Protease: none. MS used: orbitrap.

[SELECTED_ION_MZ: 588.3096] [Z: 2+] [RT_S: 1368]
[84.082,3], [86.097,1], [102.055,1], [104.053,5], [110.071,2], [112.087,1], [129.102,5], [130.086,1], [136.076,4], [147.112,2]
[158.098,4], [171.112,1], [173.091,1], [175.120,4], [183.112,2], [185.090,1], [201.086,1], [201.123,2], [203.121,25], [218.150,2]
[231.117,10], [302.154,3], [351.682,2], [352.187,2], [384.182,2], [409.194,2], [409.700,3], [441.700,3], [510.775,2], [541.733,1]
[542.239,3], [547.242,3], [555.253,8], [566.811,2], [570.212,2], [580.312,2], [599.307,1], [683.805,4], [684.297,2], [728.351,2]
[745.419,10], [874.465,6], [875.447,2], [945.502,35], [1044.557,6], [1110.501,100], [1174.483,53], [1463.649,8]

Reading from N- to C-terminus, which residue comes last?
K (lysine).

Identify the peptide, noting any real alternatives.
MVAEGVNKEAK
Estimated confidence: secure, 99%

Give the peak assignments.
immonium K-NH3 (84.082), immonium E (102.055), immonium M (104.053), y1-H2O (129.102), y1-NH3 (130.086), y1 (147.112), y2-NH3 (201.123), a2 (203.121), y2 (218.150), b2 (231.117), b3 (302.154), b7-NH3 (684.297), y7 (745.419), y8 (874.465), y9 (945.502)

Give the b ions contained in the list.
b2 and b3.

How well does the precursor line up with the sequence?
Against the calculated m/z of 588.3081, the error is +2.6 ppm.

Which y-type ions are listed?
y1, y2, y7, y8 and y9.

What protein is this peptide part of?
Zinc finger BED domain-containing protein 6 (ZBED6, P86452), residues 47 to 57.